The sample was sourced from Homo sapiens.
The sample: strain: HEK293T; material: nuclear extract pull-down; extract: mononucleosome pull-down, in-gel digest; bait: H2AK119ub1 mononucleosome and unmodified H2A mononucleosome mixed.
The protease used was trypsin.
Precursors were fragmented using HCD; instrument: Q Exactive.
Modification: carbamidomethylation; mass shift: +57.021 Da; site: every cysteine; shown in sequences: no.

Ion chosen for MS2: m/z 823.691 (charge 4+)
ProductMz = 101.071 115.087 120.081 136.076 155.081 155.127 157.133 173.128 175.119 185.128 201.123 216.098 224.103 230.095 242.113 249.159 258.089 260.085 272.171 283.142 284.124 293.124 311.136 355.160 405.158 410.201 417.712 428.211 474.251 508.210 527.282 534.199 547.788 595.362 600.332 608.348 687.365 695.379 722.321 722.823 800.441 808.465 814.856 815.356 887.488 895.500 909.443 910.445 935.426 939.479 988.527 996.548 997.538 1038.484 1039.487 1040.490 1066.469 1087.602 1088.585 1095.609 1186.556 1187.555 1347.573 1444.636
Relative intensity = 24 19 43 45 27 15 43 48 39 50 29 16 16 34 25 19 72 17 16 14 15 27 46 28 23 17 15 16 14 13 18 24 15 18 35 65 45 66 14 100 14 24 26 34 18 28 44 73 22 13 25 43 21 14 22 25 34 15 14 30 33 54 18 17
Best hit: IAPTK[Label:13C(6)15N(2)]NEQQLFYISQPGSSVVTSLSPGEAVK[Label:13C(6)15N(2)]
ID confidence: 0.90
Modifications: a heavy SILAC label on K5 and a heavy SILAC label on K31
Protein match: Double-strand break repair protein MRE11 (MRE11, P49959)
Order taken from the database: I1-A2, P3-V20, P26-V30
Peak annotations:
- 155.127: y1
- 608.348: y6
- 695.379: y7
- 808.465: y8
- 895.500: y9
- 996.548: y10
- 1095.609: y11
- 185.128: b2
- 157.133: a2
- 224.103: int(PGS-H2O)
- 242.113: int(PGS)
- 283.142: int(QPG)
- 284.124: int(PGE)
- 355.160: int(PGEA)
- 428.211: int(PGSSV)
- 527.282: int(PGSSVV)
- 101.071: imm. Q
- 120.081: imm. F
- 136.076: imm. Y